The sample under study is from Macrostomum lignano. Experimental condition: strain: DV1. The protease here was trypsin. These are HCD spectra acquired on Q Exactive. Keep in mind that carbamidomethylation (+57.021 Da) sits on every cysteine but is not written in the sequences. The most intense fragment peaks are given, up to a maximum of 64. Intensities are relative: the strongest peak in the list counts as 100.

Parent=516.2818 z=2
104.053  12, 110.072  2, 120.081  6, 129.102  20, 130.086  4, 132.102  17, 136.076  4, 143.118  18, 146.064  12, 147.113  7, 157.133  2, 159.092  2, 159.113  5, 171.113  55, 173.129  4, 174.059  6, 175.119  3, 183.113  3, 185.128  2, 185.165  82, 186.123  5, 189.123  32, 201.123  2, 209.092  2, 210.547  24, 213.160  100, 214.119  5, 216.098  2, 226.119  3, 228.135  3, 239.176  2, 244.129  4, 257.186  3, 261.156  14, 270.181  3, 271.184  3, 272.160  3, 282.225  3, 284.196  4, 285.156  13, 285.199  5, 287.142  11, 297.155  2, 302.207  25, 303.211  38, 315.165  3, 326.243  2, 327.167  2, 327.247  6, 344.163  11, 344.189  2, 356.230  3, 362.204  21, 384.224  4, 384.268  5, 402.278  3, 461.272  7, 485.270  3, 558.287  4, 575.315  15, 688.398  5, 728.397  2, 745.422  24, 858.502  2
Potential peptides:
#1 (+42.01)-MLGINVTNK (99%)
Modified residues: acetylation on the N-terminus; Formula: C44H78N12O14S; Monoisotopic mass: 1030.5481 Da; Intensity explained: 30%; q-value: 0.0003; Order taken from the database: none
Annotation: 104.053 imm(M), 129.102 y1-H2O, 130.086 y1-NH3, 146.064 a1, 147.113 y1, 174.059 b1, 244.129 y2-NH3, 261.156 y2, 284.196 int LGI, 285.156 int GIN, 287.142 b2, 297.155 int NVT-H2O, 315.165 int NVT, 344.163 b3, 344.189 y3-H2O, 362.204 y3, 384.224 int GINV, 461.272 y4, 558.287 y5-NH3, 575.315 y5, 688.398 y6, 728.397 y7-NH3, 745.422 y7, 858.502 y8